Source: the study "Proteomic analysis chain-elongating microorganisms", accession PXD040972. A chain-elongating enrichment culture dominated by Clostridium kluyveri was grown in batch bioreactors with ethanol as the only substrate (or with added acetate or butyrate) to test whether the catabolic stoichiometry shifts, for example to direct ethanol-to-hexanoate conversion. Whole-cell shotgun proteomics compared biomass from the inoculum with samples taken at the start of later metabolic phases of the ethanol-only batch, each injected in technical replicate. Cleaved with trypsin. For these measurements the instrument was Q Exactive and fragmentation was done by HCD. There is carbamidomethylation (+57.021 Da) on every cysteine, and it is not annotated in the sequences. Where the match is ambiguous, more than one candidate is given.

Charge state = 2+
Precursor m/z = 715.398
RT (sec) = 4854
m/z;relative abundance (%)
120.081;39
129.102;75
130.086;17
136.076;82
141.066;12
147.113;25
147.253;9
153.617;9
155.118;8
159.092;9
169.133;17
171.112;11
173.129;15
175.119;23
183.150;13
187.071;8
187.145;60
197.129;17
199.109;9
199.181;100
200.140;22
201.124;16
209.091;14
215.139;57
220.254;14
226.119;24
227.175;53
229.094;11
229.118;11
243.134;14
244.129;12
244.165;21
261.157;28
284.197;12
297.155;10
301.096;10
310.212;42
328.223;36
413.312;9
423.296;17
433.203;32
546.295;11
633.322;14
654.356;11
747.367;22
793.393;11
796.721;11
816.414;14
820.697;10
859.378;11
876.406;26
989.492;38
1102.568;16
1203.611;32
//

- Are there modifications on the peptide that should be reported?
  No modification to report.

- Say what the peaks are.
  147.113: y1+
261.157: y2+
433.203: y4+
546.295: y5+
633.322: y6+
747.367: y7+
876.406: y8+
989.492: y9+
1102.568: y10+
1203.611: y11+
227.175: b2+
328.223: b3+
129.102: y1-H2O+
130.086: y1-NH3+
244.129: y2-NH3+
859.378: y8-NH3+
310.212: b3-H2O+
423.296: b4-H2O+
199.181: a2+
171.112: int. LG
173.129: int. SL-CO
187.145: int. IT-CO
197.129: int. IT-H2O
201.124: int. SL
215.139: int. IT
243.134: int. IE

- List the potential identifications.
  IITLIENSLGDNK
Reliability: 99%

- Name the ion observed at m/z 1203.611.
  The identity of the m/z 1203.611 peak is y11+: the last 11 residues (TLIENSLGDNK), charge 1+.

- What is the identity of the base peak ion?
  m/z 199.181: a2+, the first 2 residues (II), charge 1+, minus CO.

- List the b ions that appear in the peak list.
  b2 and b3.